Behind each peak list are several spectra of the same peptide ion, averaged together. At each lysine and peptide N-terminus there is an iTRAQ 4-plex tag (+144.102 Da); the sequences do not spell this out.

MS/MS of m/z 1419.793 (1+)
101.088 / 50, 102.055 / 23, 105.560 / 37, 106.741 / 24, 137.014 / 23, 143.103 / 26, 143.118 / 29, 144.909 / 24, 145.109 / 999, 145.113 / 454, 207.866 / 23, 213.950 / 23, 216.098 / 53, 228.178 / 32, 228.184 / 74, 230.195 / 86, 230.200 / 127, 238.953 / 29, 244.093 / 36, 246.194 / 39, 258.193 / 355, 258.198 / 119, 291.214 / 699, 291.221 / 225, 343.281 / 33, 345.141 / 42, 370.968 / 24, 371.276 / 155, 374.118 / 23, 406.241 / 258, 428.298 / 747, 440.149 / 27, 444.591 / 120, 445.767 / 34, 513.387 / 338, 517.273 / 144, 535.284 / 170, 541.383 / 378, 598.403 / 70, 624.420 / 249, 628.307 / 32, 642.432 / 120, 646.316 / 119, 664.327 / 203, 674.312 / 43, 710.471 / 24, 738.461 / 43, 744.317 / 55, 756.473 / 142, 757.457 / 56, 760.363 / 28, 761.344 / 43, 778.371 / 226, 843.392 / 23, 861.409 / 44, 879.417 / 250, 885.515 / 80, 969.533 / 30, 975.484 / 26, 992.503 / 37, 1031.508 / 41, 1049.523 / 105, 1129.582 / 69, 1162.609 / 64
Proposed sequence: LLGLTNEEDK
Estimated confidence: 0.99
Modified residues: only the fixed ones
Monoisotopic mass: 1418.7860 Da
Intensity explained: 78%
Cleavages seen: 9 of 9
Residues the ladder does not order: none
Fragment ions: 102.055 = imm. E, 145.109 = tag ion, 216.098 = int TN, 230.200 = a1, 244.093 = int NE, 258.193 = b1, 291.214 = y1, 343.281 = a2, 345.141 = int TNE, 371.276 = b2, 374.118 = int EED, 406.241 = y2, 428.298 = b3, 513.387 = a4, 517.273 = y3-H2O, 535.284 = y3, 541.383 = b4, 624.420 = b5-H2O, 642.432 = b5, 646.316 = y4-H2O, 664.327 = y4, 738.461 = b6-H2O, 756.473 = b6, 760.363 = y5-H2O, 761.344 = y5-NH3, 778.371 = y5, 861.409 = y6-H2O, 879.417 = y6, 885.515 = b7, 975.484 = y7-NH3, 992.503 = y7, 1031.508 = y8-H2O, 1049.523 = y8, 1129.582 = b9, 1162.609 = y9

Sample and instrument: The specimen is from Plasmodium falciparum. Fragmentation used: HCD.